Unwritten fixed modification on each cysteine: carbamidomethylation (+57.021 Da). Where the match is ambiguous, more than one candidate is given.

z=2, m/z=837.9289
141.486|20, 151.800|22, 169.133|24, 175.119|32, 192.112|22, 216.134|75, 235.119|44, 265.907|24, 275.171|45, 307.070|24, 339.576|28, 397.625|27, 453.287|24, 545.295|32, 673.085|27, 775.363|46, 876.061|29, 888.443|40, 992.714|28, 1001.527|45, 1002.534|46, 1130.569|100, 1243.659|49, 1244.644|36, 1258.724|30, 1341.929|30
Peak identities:
ion	m/z
y3	275.171
b5	545.295
y7	775.363
y8	888.443
y9	1001.527
y9 M+1	1002.534
y10	1130.569
y11	1243.659
Likeliest peptide: SESKIELLSYSYGAK
Match probability: 90%
Alternatives: none in contention
Mods: none | Chemical formula: C75H119N17O26 | Calculated mass: 1673.8512 Da | Error: -4.8 ppm | Bond coverage: 6 of 14 | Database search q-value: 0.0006 | Source protein: Novel STAND NTPase 3 domain-containing protein (Fjoh_3532, A5FE28) | Protein positions: 315-329 | Protein's organism: Flavobacterium johnsoniae | Neutral mass: 1673.843 Da

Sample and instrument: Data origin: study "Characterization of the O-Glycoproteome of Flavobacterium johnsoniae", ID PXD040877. The origin of the sample is Flavobacterium johnsoniae UW101. Sample conditions: strain: UW101; extract: SDS-PAGE gel bands, trypsin digest. The peptides come from proteins digested with trypsin. Spectrometer: Orbitrap Fusion Lumos.